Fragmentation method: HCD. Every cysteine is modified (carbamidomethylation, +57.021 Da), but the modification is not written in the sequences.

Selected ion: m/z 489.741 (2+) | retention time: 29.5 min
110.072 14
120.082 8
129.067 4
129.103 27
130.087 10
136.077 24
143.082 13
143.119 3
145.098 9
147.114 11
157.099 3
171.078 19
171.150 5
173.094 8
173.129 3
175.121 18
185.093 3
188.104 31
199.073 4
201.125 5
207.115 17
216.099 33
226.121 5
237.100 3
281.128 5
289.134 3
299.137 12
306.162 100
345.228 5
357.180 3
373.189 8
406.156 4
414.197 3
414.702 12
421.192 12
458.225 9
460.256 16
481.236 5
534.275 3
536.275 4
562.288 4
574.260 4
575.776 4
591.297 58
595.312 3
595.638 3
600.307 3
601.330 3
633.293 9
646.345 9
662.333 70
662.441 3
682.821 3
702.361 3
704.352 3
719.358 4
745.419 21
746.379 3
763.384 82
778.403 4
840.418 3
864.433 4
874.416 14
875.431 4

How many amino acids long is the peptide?
9 amino acid residues.

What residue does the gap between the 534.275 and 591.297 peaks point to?
A residue mass of 57.021, that of glycine (G), matches the observed gap of 57.022.

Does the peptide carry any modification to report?
No reportable modification.

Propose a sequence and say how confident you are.
NTTAGLDMR
Est. probability: 0.99

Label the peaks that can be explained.
y_1 175.12, y_2 306.16, y_3 421.19, y_4 534.28, y_5 591.30, y_6 662.33, y_7 763.38, y_8 864.43, b_2 216.10, y_2-NH3 289.13, y_7-H2O^2 373.19, b_2-NH3 199.07, b_3-H2O 299.14, a_2 188.10, internal AG 129.07, internal TA-CO 145.10, internal TA 173.09, internal AGLD 357.18

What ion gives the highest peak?
The signal at m/z 306.162 is annotated y_2: the last 2 residues (MR), charge 1+.

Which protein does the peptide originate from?
T-complex protein 1 subunit beta (CCT2, P78371), residues 473 to 481.

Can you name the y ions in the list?
y1, y2, y3, y4, y5, y6, y7 and y8.